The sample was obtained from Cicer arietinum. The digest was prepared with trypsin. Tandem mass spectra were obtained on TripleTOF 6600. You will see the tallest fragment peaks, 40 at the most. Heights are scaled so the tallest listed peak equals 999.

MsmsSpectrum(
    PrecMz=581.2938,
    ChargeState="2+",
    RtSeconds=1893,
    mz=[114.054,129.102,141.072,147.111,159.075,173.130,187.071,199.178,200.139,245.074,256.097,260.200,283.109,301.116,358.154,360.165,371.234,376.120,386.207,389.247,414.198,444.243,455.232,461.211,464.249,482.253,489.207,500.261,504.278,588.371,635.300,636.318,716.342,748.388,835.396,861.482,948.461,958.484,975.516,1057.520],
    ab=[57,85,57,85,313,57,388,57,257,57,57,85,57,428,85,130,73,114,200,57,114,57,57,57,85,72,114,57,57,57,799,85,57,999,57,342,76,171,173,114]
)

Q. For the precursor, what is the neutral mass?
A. M = (m/z − 1.00728) × 2 = 1160.573 Da.

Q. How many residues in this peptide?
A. Peptide length = 10 residues.

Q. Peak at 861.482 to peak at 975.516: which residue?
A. They sit 114.034 apart, and that matches asparagine (N) (residue mass 114.043).

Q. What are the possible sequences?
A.
#1 DANLLMDEIK | confident

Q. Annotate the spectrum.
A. {"147.111": "y1+", "260.200": "y2+", "389.247": "y3+", "635.300": "y5+", "748.388": "y6+", "861.482": "y7+", "975.516": "y8+", "187.071": "b2+", "301.116": "b3+", "414.198": "b4+", "129.102": "y1-H2O+", "371.234": "y3-H2O+", "958.484": "y8-NH3+", "283.109": "b3-H2O+", "159.075": "a2+", "376.120": "int(MDE)"}

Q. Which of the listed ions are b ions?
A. b2, b3 and b4.

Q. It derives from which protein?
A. Golgi to ER traffic protein 4 homolog (LOC101511013, A0A1S2XY42), residues 230 to 239.